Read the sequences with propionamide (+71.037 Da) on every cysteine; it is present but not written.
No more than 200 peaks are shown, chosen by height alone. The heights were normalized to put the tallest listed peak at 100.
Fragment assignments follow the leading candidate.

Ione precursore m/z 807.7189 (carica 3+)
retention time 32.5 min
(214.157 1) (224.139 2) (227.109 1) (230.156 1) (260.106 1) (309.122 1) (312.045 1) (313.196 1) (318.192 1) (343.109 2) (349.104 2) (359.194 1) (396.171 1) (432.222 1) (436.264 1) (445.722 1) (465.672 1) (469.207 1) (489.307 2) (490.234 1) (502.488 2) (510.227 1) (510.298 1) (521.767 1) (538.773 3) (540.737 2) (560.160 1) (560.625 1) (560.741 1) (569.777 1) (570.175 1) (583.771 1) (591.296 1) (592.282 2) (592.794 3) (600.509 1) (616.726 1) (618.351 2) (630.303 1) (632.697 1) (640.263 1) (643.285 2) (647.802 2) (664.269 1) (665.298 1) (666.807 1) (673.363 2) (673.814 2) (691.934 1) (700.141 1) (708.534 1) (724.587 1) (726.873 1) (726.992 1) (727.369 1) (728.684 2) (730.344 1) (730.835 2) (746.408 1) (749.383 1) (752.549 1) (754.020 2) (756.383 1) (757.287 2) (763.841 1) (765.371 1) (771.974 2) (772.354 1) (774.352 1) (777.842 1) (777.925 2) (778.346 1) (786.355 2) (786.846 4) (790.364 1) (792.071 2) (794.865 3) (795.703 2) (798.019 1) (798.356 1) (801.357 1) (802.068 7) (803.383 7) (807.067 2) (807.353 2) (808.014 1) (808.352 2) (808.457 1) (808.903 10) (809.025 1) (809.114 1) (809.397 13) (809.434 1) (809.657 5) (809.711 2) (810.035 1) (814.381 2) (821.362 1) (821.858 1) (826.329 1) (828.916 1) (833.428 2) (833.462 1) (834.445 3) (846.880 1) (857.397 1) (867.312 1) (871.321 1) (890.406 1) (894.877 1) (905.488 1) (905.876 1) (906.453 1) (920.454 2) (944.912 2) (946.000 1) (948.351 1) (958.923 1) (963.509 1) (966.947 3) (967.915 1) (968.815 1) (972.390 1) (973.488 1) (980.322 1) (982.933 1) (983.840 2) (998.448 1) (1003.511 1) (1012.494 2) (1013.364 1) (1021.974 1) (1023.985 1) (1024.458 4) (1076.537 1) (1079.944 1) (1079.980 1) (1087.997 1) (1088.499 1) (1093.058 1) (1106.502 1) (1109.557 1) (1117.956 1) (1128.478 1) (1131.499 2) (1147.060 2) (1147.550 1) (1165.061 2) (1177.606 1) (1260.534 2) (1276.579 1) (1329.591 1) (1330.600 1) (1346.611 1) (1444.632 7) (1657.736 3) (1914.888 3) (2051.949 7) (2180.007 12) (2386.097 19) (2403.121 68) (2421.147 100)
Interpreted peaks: {"489.307": "y4", "618.351": "y5 +E", "746.408": "y6 +Q", "1914.888": "y15", "2051.949": "y16 +H", "2180.007": "y17 +Q", "1147.060": "y18^2+ +L", "592.282": "b9^2+", "1346.611": "b10 +Y", "673.814": "b10^2+", "730.835": "b11^2+ +N", "794.865": "b12^2+ +Q", "966.947": "b15^2+ +SQE", "359.194": "y3-NH3", "224.139": "b2-H2O", "890.406": "b7-NH3", "510.227": "b8-NH3^2+", "583.771": "b9-NH3^2+", "1329.591": "b10-NH3", "665.298": "b10-NH3^2+", "786.355": "b12-NH3^2+", "1657.736": "b13-H2O", "214.157": "a2", "2421.147": "precursor", "1330.600": "b10-NH3 isotope"}
Ranking:
  QLQHDREEFYNQSQELQTK (0.90)
Modifications: none | Bonds covered: 11 of 18 | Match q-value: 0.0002 | Protein match: Hamartin (TSC1, Q92574)

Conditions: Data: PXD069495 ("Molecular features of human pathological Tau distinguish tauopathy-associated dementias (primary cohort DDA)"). The origin of the sample is Homo sapiens. Recorded for this sample: material: cerebral cortex; clinical group: chronic traumatic encephalopathy; extract: sarkosyl-insoluble fraction. The digestion used trypsin. The instrument used was timsTOF Pro.